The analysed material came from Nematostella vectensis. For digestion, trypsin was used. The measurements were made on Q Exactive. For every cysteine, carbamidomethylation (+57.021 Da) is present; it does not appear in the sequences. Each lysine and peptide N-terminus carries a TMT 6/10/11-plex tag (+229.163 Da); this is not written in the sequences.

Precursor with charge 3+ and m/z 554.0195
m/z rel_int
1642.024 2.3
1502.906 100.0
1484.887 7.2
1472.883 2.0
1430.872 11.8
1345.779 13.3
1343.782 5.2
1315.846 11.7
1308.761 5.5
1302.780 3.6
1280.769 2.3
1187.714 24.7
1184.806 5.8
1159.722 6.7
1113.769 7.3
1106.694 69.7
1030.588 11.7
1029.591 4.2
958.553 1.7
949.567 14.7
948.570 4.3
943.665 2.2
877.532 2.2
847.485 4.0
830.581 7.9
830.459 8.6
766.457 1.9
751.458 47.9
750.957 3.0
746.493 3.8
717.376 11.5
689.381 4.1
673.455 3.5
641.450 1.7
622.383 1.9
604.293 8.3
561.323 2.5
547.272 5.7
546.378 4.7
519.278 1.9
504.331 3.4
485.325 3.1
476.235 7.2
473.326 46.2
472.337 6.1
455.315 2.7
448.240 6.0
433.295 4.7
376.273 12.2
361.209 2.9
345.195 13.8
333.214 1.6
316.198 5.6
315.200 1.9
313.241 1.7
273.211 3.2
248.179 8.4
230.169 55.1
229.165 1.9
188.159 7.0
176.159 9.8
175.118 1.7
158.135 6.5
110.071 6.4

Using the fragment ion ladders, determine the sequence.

Precursor: m/z 554.0195; charge: 3+; neutral mass: 1659.037 Da.

y ladder, starting at 19.018 for water plus a proton, read from the C-terminus:
y1 376.273: +357.255 = K(+229.16)
y2 473.326: +97.053 = P
y3 830.581: +357.255 = K(+229.16)
y4 943.665: +113.084 = L/I
y6 1113.769: +170.104 = possibly A + V, or G + L/I
y7 1184.806: +71.037 = A
y8 1315.846: +131.040 = M
Spacing between the final y ion and MH+: 344.20 = D with the terminal +229.16

Take a proton (1.007) as the start and read the b series from the N-terminus:
b1 345.195: +344.188 = D with the terminal +229.16
b2 476.235: +131.040 = M
b3 547.272: +71.037 = A
b4 604.293: +57.021 = G
b5 717.376: +113.083 = L/I
b6 830.459: +113.083 = L/I
b7 1187.714: +357.255 = K(+229.16)
Interval from the last b ion to the full peptide (MH+ less H2O): 454.32 = possibly K(+229.16) + P

The peptide assignment is DMAGLLKPK, for which the calculated mass is 1659.036 Da. These steps cannot tell L from I.

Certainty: near certain
Fragment assignments: 230.169 is tag ion, 345.195 is b1, 376.273 is y1, 448.240 is a2, 455.315 is y2-18, 472.337 is y4^2+, 473.326 is y2, 476.235 is b2, 519.278 is a3, 547.272 is b3, 604.293 is b4, 641.450 is internal-GLLK, 689.381 is a5, 717.376 is b5, 830.459 is b6, 830.581 is y3, 943.665 is y4, 1113.769 is y6, 1159.722 is a7, 1184.806 is y7, 1187.714 is b7, 1315.846 is y8